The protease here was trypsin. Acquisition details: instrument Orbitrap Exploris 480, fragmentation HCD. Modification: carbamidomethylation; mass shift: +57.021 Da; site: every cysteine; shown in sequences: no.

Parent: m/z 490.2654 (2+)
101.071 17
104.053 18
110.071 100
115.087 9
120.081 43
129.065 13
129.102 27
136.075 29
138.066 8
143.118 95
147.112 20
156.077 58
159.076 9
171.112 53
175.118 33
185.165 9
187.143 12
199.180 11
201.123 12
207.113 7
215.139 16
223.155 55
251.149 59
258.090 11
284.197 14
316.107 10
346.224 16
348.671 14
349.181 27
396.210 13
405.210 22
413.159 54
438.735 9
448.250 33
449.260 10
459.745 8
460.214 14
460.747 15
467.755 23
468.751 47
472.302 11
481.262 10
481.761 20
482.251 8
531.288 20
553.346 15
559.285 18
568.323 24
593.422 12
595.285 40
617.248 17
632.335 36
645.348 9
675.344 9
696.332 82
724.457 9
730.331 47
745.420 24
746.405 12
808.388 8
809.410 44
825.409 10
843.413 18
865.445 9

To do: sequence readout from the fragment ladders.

The precursor ion (m/z 490.2654, charge 2+) has a neutral mass of 978.516 Da.

y ladder as read from the C-terminus, with water plus a proton (19.018) as the base:
y1 175.118: +156.100 = R
y3 349.181: +174.063 = possibly S + S
y4 448.250: +99.069 = V
y5 595.285: +147.035 = M(+15.99)
y6 696.332: +101.047 = T
y7 809.410: +113.078 = L/I
Taking the last y ion from MH+ leaves 170.11 = a mass that would fit A + V, or G + L/I

b series, read from the N-terminus, starting from a proton (1.007):
b2 171.112: +170.105 = a mass that would fit A + V, or G + L/I
b3 284.197: +113.085 = L/I

Combined: [170.105 Da]LTM[+15.9949]V[174.063 Da]R. These steps give only the mass of each gap. Mass does not tell L from I, so L stands for either.

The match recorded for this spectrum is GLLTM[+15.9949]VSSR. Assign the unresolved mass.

170.105 = GL (calculated 170.106)
174.063 = SS (calculated 174.064)
The whole peptide comes to 978.517 Da, against 978.516 measured.

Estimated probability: 0.99
Peak annotations:
m/z 175.118: y1 +R
m/z 349.181: y3 +SS
m/z 448.250: y4 +V
m/z 595.285: y5 +M[+15.9949]
m/z 696.332: y6 +T
m/z 348.671: y6²⁺
m/z 809.410: y7 +L
m/z 405.210: y7²⁺
m/z 171.112: b2 +GL
m/z 284.197: b3 +L
m/z 531.288: y5-CH4SO
m/z 632.335: y6-CH4SO
m/z 745.420: y7-CH4SO
m/z 396.210: y7-H2O²⁺
m/z 143.118: a2
m/z 481.262: precursor-H2O²⁺
m/z 104.053: Imm-M
Another precursor seems to contribute: HLLGFPCH [z=2] - y1 156.077, b2 251.149, y2 316.107, y3 413.159, b5 568.323, y5 617.248, y6 730.331, b7 825.409, y7 843.413